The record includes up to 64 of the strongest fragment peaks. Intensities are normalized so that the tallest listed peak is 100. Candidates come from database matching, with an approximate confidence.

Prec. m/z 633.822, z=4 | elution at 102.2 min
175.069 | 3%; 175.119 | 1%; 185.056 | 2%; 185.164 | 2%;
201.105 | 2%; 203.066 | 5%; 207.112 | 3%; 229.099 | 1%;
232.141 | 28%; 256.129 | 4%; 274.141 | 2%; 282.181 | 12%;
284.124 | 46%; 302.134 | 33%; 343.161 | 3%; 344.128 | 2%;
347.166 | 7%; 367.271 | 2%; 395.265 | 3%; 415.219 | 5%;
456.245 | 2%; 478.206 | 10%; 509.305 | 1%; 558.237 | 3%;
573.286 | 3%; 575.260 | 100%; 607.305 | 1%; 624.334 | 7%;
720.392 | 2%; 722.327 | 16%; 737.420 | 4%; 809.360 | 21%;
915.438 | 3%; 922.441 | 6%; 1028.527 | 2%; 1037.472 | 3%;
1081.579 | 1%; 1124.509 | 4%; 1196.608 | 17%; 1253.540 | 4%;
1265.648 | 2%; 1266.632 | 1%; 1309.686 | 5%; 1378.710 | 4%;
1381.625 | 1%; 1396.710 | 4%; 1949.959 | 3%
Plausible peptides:
1. DSVIPALLNDLKESDISFPMDGR	secure, 99%
Mods: none
Molecular formula: C110H178N28O38S
Calculated mass: 2531.2578 Da
Bonds covered: 15 of 22
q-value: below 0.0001
From protein: Clustered mitochondria protein homolog (CLU1, A0A8S8ZTN5)
Position in protein: 644-666
Taxon: Sordaria macrospora
Neutral mass: 2531.259 Da
Residues whose order the peaks leave open: D1-S2, P5-A6, L7-K12
Labelled peaks: 175.12 -> y1, 232.14 -> y2, 347.17 -> y3, 478.21 -> y4, 575.26 -> y5, 722.33 -> y6, 809.36 -> y7, 922.44 -> y8, 1037.47 -> y9, 1124.51 -> y10, 1253.54 -> y11, 1949.96 -> y17, 203.07 -> b2, 302.13 -> b3, 415.22 -> b4, 558.24 -> y5-17, 185.06 -> b2-18, 284.12 -> b3-18, 175.07 -> a2, 274.14 -> a3, 1266.63 -> precursor(2+), 201.11 -> internal PM-28, 229.10 -> internal PM, 282.18 -> internal IPA, 343.16 -> internal LND, 344.13 -> internal PMD, 395.27 -> internal IPAL, 456.25 -> internal LLND, 509.31 -> internal PALLN, 624.33 -> internal PALLND

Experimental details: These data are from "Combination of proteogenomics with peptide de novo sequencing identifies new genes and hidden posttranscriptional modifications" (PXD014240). Species sampled: Sordaria macrospora. Sample details: strain: R19027 (wild type); genotype: wild type; genome: PRJNA391581; material: mycelium; time: 7 days; medium: BMM liquid medium; method: trypsin digestion, pH 8. The enzyme used for digestion was trypsin.